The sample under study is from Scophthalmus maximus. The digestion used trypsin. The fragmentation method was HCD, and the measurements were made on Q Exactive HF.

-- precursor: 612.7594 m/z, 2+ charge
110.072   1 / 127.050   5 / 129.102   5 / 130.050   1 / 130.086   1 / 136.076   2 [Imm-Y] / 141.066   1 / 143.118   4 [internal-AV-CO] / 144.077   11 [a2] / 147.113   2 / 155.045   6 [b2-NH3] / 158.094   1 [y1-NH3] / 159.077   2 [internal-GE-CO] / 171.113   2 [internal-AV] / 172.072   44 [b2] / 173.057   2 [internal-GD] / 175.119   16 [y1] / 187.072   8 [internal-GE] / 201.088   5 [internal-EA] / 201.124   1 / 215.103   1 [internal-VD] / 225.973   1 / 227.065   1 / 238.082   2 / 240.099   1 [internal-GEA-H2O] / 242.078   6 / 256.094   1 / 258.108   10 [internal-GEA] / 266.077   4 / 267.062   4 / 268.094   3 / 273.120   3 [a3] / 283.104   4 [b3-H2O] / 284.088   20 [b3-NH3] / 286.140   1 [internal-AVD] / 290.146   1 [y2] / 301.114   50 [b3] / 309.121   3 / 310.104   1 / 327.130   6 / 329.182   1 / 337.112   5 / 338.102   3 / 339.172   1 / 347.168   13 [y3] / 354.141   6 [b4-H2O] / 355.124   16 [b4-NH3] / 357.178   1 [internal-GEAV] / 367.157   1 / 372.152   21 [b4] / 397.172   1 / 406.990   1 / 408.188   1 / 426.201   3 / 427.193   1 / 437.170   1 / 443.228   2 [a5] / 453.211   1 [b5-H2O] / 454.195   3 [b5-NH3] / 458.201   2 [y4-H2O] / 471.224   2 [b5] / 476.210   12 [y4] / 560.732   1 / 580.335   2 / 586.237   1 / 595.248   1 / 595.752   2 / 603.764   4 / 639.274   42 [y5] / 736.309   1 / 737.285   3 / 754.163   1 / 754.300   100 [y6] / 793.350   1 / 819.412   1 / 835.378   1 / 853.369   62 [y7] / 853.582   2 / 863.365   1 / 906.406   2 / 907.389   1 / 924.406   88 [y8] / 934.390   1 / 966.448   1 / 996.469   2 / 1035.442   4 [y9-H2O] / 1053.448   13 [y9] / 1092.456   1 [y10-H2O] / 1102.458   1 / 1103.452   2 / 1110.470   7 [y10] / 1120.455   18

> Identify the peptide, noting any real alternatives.
NGEAVDYEGDR
Certainty: very strong
Runners-up: none in contention

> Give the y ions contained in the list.
y1, y2, y3, y4, y5, y6, y7, y8, y9 and y10.